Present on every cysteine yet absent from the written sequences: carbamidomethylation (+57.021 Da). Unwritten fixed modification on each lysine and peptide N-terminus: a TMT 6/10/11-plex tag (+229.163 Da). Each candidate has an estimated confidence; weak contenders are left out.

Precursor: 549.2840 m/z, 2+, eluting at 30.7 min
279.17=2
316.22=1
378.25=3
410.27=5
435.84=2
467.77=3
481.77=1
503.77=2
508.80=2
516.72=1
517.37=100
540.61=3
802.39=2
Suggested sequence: NM(ox)ATRPY
P(correct): 0.45
Observed mass: 1096.553 Da
Identified fragments: {"y2+": 279.17, "b5++": 410.27}

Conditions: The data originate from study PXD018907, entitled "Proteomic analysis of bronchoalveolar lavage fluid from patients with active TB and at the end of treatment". The biological source of the sample is Homo sapiens. Conditions of this sample: material: bronchoalveolar lavage fluid supernatant; mixed groups: active TB pretreatment and end of treatment in one TMT set; extract: albumin and IgG depleted, C18 StageTip fractionated peptides; fraction: fraction 2. The digest was prepared with trypsin. Peptides were fragmented with CID and the spectra were recorded on Orbitrap Fusion Lumos. Expect fragment mass errors of up to 0.5 m/z.